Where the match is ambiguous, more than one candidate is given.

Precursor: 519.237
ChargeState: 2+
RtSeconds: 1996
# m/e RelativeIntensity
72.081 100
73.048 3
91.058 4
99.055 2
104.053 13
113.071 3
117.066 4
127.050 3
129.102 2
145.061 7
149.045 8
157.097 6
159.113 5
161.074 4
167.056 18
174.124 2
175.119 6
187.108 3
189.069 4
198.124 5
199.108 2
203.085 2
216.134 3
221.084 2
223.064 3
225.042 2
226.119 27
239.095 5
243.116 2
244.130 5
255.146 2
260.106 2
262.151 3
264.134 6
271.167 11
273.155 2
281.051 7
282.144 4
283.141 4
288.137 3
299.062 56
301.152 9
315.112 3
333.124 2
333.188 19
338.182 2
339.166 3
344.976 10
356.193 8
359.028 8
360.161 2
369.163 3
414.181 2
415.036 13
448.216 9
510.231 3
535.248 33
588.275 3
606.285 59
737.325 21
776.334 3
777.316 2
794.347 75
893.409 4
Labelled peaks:
imm. V	72.081
imm. M	104.053
a2	117.066
b2-H2O	127.050
int. VG-CO	129.102
b2	145.061
int. VG	157.097
int. SV-CO	159.113
int. GM-CO	161.074
y1	175.119
int. SV	187.108
int. GM	189.069
int. MA	203.085
a3	216.134
b3-H2O	226.119
b3	244.130
int. GMA	260.106
y2	262.151
a4	273.155
b4-H2O	283.141
int. VGM	288.137
b4	301.152
y3	333.188
y7-H2O++	360.161
y7++	369.163
b5-H2O	414.181
y4	448.216
parent-H2O++	510.231
y5	535.248
y6-H2O	588.275
y6	606.285
y7	737.325
y8-NH3	777.316
y8	794.347
y9	893.409
Peptide call: GSVGMASDASR
Conf.: secure, 99%
Close rivals: none
Mods: none
Chemical formula: C39H68N14O17S
Calculated mass: 1036.4608 Da
Share of listed intensity explained: 70%
Bond coverage: 9 of 10
Source protein: Large ribosomal subunit protein uL3 (rplC, P60448)
Location: 152-162
Protein's organism: Staphylococcus aureus
Cleavage: one end was not made by the enzyme
Residues the ladder does not order: G1-S2

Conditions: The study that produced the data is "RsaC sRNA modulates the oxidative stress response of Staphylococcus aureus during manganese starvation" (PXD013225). The analysed material came from Staphylococcus aureus. The digestion used trypsin.